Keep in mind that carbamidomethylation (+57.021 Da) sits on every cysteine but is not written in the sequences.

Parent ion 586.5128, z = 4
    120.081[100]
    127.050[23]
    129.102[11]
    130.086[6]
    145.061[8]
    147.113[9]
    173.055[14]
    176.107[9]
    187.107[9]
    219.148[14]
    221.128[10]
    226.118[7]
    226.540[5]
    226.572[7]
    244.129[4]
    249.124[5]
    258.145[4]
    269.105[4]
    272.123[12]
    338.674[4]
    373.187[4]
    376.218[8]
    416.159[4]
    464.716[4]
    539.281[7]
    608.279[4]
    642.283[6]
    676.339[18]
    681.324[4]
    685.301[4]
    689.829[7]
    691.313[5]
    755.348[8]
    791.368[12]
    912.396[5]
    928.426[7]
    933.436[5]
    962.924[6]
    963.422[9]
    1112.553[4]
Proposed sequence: VNGSGPEPGCRFMYDRTEDR [high, 90%]
PTMs: only the fixed ones
Intensity explained: 51%
Interpreted peaks:
ion	m/z
immonium F	120.08
int GS-H2O	127.05
int GS	145.06
y5^3+	226.12
y5^2+	338.67
b17^3+	642.28
y5	676.34
b18^3+	685.30
y6	791.37
b16^2+	912.40
b17^2+	962.92
b17^2+ iso1	963.42

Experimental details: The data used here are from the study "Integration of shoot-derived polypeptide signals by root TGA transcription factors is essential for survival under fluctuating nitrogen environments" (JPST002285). This one is from Arabidopsis thaliana. Cleaved with trypsin. Instrument and fragmentation method: Orbitrap Exploris 480, HCD.